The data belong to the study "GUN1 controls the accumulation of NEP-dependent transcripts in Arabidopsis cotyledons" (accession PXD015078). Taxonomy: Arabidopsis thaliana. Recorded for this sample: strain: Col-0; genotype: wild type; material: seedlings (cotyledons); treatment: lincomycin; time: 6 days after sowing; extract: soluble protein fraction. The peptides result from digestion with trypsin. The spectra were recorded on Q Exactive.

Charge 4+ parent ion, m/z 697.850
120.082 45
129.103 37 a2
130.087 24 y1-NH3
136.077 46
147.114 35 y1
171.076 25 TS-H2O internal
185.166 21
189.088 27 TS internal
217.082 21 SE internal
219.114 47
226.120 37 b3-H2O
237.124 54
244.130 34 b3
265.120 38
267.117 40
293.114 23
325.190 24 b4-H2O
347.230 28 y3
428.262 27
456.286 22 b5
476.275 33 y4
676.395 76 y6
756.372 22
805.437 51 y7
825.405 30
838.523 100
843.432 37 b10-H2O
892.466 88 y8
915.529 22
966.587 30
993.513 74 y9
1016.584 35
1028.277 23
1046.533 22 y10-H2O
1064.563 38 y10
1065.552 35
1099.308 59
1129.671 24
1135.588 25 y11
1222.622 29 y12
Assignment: VGSVLGSSSSVTSTTSESAATSESIESLK
Confidence in the match: 90%
Elemental formula: C113H194N30O51
Theoretical neutral mass: 2787.3509 Da
Intensity explained: 52%
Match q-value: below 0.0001
Observed mass: 2787.371 Da
Order taken from the database: V1-S3, V4-L5, G6-E17, S24-I25, S27-L28